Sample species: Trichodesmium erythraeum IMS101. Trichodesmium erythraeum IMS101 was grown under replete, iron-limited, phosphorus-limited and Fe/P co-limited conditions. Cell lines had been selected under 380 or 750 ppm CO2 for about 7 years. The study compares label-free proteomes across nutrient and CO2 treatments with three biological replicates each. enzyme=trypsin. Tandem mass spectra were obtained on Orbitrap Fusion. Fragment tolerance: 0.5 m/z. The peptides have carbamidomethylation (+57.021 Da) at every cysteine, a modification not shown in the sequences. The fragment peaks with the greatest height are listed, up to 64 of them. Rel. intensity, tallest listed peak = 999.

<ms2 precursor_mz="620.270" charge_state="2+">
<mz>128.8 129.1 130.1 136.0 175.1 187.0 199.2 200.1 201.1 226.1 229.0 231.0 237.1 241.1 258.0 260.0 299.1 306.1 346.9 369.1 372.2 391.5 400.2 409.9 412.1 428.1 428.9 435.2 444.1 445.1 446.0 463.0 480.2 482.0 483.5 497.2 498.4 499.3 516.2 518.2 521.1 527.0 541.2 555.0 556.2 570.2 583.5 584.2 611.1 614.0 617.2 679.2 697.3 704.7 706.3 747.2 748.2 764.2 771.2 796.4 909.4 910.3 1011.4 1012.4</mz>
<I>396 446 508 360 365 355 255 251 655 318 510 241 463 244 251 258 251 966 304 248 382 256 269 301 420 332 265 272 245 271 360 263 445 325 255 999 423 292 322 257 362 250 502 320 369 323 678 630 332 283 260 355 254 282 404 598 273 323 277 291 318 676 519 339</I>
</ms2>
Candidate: VETYYYDMR (prob. 0.99)
Modified residues: none
Elemental formula: C56H78N12O18S
Theoretical neutral mass: 1238.5278 Da
Intensity explained: 26%
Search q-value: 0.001
Protein: Protein translocase subunit SecA (secA, Q10VW7)
Residues: 726-734
Protein's organism: Trichodesmium erythraeum
Neutral mass: 1238.525 Da
What each peak is:
306.1	y2+
910.3	y6+
201.1	a2+
584.2	y4+
747.2	y5+
1011.4	y7+
229.0	b2+
175.1	y1+
136.0	imm Y
1012.4	y7+ isotope
611.1	precursor-H2O++
748.2	y5+ isotope